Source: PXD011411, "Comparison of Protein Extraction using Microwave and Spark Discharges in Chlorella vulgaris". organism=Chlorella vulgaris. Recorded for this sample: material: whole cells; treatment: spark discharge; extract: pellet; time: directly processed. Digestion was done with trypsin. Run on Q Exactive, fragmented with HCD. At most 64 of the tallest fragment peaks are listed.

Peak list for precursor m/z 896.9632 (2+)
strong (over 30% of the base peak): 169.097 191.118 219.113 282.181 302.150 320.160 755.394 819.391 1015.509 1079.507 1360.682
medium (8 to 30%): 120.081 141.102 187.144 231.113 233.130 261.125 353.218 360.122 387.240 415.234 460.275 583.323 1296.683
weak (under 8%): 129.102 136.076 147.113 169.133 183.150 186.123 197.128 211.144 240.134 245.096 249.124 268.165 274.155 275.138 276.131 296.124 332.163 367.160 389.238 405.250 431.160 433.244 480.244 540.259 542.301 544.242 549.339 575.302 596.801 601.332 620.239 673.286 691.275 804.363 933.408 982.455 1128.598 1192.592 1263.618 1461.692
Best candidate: AFTLPALPYPM[Oxidation]DALEK
How sure: very strong
Share of listed intensity explained: 88%
Cleavages seen: 12 of 15
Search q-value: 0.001
Neutral mass: 1791.912 Da
Specificity: one end was not made by the enzyme
Residues the ladder does not order: A1-F2, P10-M11, L14-E15
Annotation: 120.08 = F immonium | 129.10 = y1-H2O | 136.08 = Y immonium | 141.10 = PA-CO internal | 147.11 = y1 | 169.10 = PA internal | 183.15 = LP-CO internal | 191.12 = a2 | 211.14 = LP internal | 219.11 = b2 | 231.11 = FT-H2O internal | 233.13 = PY-CO internal | 245.10 = PM[Oxidation] internal | 249.12 = FT internal | 261.13 = PY internal | 282.18 = LPA internal | 302.15 = b3-H2O | 320.16 = b3 | 360.12 = PM[Oxidation]D internal | 389.24 = y3 | 405.25 = a4 | 415.23 = b4-H2O | 431.16 = PM[Oxidation]DA internal | 433.24 = b4 | 460.28 = y4 | 540.26 = y9++ | 542.30 = PALPY internal | 544.24 = PM[Oxidation]DAL internal | 575.30 = y5 | 583.32 = b6-H2O | 596.80 = y10++ | 601.33 = b6 | 620.24 = PYPM[Oxidation]D internal | 673.29 = PM[Oxidation]DALE internal | 691.28 = PYPM[Oxidation]DA internal | 755.39 = y7-CH4SO | 819.39 = y7 | 982.46 = y8 | 1015.51 = y9-CH4SO | 1079.51 = y9 | 1128.60 = y10-CH4SO | 1192.59 = y10 | 1263.62 = y11 | 1296.68 = y12-CH4SO | 1360.68 = y12